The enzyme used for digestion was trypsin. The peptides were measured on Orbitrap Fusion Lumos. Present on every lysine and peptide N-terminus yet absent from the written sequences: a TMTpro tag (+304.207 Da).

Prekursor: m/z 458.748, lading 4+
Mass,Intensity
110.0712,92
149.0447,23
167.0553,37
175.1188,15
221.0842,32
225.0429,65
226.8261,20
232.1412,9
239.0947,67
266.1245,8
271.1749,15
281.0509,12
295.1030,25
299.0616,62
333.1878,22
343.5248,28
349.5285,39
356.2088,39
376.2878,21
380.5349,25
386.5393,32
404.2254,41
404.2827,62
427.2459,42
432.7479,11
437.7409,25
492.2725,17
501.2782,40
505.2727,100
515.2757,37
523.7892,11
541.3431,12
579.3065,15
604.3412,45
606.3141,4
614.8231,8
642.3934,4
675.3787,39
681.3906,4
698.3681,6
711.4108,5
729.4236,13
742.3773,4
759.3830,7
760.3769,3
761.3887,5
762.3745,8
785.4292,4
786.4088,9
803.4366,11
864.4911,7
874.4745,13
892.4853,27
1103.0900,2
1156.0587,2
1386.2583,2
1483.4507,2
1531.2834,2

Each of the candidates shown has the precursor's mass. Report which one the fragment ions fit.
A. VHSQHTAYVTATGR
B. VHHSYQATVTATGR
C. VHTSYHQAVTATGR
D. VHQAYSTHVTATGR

C, VHTSYHQAVTATGR.

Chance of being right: 0.99
Marked peaks:
imm(H) 110.0712
y1+ 175.1188
y2+ 232.1412
internal HQ 266.1245
b2++ 271.1749
y3+ 333.1878
b4-H2O++ 356.2088
a1+ 376.2878
b7+++ 386.5393
y4+ 404.2254
b1+ 404.2827
b5-H2O++ 437.7409
y5+ 505.2727
b6++ 515.2757
b2+ 541.3431
b7++ 579.3065
y6+ 604.3412
b8-NH3++ 606.3141
b8++ 614.8231
b3+ 642.3934
y7+ 675.3787
b4-H2O+ 711.4108
b4+ 729.4236
y8-H2O+ 785.4292
y8-NH3+ 786.4088
y8+ 803.4366
a5+ 864.4911
b5-H2O+ 874.4745
b5+ 892.4853